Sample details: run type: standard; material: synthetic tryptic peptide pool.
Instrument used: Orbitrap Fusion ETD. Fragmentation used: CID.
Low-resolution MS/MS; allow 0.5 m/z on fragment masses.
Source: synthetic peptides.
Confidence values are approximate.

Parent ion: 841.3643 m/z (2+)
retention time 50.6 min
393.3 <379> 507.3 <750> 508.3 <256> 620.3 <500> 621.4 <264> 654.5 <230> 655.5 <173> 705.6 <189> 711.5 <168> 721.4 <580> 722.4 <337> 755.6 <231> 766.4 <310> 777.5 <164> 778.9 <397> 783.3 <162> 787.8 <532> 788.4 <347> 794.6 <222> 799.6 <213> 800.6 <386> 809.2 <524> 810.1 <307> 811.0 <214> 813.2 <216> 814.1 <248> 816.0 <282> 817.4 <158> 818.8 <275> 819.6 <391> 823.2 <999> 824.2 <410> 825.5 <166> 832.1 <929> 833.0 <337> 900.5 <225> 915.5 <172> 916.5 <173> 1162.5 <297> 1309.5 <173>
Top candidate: none found
Measured neutral mass: 1680.714 Da